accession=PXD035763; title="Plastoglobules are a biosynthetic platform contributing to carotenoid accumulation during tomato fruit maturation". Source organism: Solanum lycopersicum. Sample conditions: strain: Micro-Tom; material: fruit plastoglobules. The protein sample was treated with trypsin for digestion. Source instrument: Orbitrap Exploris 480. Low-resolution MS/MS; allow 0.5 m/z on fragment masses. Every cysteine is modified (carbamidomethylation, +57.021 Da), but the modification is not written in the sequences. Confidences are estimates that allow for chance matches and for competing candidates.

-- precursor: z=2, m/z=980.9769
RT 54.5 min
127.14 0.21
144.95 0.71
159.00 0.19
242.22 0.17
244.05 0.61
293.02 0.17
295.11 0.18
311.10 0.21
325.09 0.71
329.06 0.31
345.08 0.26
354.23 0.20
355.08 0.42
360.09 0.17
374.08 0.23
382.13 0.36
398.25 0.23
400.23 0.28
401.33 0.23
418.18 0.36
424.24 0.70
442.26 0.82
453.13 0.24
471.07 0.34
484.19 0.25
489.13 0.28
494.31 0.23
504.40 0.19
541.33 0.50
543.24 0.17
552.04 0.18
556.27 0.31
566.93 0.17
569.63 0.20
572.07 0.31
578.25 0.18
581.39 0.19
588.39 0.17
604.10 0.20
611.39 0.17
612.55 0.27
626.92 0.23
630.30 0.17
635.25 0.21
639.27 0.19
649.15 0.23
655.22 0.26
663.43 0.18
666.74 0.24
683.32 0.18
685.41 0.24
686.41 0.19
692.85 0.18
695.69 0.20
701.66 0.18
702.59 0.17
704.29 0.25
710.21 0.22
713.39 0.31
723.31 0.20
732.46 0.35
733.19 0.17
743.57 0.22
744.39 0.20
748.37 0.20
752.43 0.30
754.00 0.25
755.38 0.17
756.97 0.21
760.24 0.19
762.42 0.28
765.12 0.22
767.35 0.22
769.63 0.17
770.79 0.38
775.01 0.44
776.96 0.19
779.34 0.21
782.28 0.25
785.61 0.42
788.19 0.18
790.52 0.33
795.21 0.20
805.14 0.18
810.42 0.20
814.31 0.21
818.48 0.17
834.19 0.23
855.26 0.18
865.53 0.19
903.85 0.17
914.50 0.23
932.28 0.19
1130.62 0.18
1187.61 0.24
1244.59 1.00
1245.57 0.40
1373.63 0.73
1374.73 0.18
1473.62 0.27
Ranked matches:
- ASSTAAVEGGSSQDTAVPTPK: 0.99
Elemental formula: C80H133N23O34; Precursor mass error: +0.4 ppm; Backbone bonds with an ion: 12 of 20; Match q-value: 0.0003; Protein's organism: Solanum lycopersicum; Measured neutral mass: 1959.939 Da; Order not shown by the fragments: A1-S2, S3-A5, S11-D14, T15-A16, P20-K21
Peak assignments: 244.05 = y2, 345.08 = y3, 442.26 = y4, 541.33 = y5, 713.39 = y7, 1130.62 = y11, 1187.61 = y12, 1244.59 = y13, 1373.63 = y14, 159.00 = b2, 418.18 = b5, 489.13 = b6, 588.39 = b7, 424.24 = y4-H2O, 810.42 = y8-H2O, 329.06 = b4-H2O, 400.23 = b5-H2O, 1245.57 = y13+i, 1374.73 = y14+i